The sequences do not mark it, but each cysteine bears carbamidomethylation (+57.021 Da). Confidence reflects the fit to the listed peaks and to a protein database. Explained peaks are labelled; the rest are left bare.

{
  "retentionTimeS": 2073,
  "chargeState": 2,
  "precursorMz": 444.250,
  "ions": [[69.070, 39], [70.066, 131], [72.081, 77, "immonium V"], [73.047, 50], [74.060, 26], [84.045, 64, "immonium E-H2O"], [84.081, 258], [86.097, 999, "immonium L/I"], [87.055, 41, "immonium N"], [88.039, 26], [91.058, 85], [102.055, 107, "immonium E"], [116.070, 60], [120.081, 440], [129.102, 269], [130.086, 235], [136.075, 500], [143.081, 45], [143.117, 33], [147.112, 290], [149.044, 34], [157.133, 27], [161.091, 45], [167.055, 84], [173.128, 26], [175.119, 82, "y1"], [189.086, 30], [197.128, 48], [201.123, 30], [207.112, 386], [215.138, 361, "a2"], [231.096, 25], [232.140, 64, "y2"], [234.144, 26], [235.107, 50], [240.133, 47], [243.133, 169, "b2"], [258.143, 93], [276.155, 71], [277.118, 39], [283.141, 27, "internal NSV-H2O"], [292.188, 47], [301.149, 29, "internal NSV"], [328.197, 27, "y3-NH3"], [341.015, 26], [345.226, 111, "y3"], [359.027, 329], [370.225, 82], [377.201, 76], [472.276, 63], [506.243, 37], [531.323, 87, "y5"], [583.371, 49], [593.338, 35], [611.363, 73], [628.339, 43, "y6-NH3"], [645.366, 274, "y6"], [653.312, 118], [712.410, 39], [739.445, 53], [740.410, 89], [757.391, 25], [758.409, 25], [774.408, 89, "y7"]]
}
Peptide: IENSVIGR
Chance of being right: 0.99
Competing matches: nothing close
PTMs: none | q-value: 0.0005 | Protein's organism: Saccharomyces cerevisiae

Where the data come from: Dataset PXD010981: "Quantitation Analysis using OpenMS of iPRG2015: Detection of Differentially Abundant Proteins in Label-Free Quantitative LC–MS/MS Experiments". The sample under study is from Saccharomyces cerevisiae. Benchmark study testing how statistical analysis affects the detection of differentially abundant proteins in label-free LC-MS/MS. Four samples with a constant yeast tryptic digest background were spiked with six proteins at different known amounts, and each sample was analysed in three acquisitions. This project holds the OpenMS analysis exported to mzTab. The sample: strain: S288c (ATCC 204508); material: tryptic digest of whole cells with spiked-in protein digests; spike-in mixture: sample 1. The protein sample was treated with trypsin for digestion. Instrument: Q Exactive; fragmentation: HCD.